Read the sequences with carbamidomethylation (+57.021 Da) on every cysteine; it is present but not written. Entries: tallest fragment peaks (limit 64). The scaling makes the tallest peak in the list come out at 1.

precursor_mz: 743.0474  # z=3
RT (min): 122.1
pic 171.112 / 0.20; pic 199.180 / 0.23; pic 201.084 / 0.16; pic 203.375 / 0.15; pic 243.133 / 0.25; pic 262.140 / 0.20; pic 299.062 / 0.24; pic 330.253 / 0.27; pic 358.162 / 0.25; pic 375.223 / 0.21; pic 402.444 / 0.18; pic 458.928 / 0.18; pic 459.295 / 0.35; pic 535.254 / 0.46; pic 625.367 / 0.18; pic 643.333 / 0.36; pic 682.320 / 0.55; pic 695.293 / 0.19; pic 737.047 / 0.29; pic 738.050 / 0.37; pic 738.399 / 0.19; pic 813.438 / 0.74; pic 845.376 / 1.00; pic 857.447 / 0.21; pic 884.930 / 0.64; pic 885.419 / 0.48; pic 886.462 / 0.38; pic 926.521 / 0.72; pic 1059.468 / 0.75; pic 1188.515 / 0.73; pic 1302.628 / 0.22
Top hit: TQKGDILGLLEDVYFCLDK, 99%
Molecular formula: C100H159N23O32S
Calculated mass: 2226.1242 Da
Share of listed intensity explained: 59%
Protein's organism: Bacillus atrophaeus
Precursor neutral mass: 2226.120 Da
Stretches of unproven order: T1-I6, L7-G8, D12-V13, D18-K19
Peak labels: 171.112 = LG internal, 243.133 = LE internal, 262.140 = y2, 375.223 = y3, 535.254 = y4, 643.333 = b6, 682.320 = y5, 737.047 = p-H2O^3, 738.399 = b7-H2O, 813.438 = b8, 845.376 = y6, 926.521 = b9, 1059.468 = y8, 1188.515 = y9

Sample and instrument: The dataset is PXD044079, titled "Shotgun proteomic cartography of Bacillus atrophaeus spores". Taxonomy: Bacillus atrophaeus ATCC 9372. Recorded for this sample: strain: ATCC 9372; material: spores; extract: SDS-PAGE single band, trypsin digest. Protease: trypsin. Instrument used: Q Exactive HF.